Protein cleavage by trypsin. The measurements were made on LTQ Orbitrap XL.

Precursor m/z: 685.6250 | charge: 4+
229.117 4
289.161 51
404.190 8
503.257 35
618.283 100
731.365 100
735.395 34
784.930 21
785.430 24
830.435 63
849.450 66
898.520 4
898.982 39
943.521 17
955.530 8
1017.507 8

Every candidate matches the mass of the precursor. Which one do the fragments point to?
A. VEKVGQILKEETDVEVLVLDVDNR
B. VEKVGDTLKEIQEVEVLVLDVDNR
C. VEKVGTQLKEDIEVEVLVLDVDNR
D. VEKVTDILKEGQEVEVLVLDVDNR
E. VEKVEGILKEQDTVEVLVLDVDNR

D
Matching the b and y ions to the spectrum gives 13 for A, 13 for B, 13 for C, 15 for D and 13 for E.

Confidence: very high, 99%
Explained peaks:
  229.12 b2
  289.16 y2
  404.19 y3
  503.26 y4
  618.28 y5
  731.37 y6
  735.40 b13++
  784.93 b14++
  785.43 b7
  830.44 y7
  849.45 b15++
  898.52 b8
  898.98 b16++
  943.52 y8
  955.53 b17++